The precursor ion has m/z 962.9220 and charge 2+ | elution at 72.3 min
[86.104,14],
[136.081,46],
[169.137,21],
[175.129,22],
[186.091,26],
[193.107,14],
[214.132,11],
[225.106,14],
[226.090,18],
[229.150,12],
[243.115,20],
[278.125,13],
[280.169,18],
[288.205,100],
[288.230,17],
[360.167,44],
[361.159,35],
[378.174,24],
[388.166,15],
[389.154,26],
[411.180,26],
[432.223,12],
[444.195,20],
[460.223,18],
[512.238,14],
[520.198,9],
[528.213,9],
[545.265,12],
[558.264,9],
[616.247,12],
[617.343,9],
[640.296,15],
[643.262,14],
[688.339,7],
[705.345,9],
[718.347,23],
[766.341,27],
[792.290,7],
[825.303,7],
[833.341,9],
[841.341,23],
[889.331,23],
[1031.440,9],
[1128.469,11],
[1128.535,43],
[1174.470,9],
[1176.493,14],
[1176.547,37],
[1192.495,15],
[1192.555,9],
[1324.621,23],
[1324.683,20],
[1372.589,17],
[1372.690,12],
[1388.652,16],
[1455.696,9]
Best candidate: QGGYMPVPPTDTM(+15.99)MDIR - 35%; or QGGYM(+15.99)PVPPTDTMMDIR - 30%; or QGGYMPVPPTDTMM(+15.99)DIR - 25%
Species: Helicobacter pylori
Observed mass: 1923.829 Da
Explained peaks (top candidate):
y2+: 288.205
imm Y: 136.081
MDI internal: 360.167
b2+: 186.091
b4-NH3+: 389.154
y1+: 175.129
b3+: 243.115
y12-CH4SO+: 1324.683
b3-NH3+: 226.090
y12+: 1388.652
b4-H2O+: 388.166
b3-H2O+: 225.106
PPTDT internal: 512.238
b6-H2O+: 616.247
b5-NH3+: 520.198
y10+: 1192.555
y14-NH3++: 833.341

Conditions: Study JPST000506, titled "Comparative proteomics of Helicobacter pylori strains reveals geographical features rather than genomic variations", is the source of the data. Sample conditions: organism: Helicobacter pylori. The proteins were cleaved with trypsin.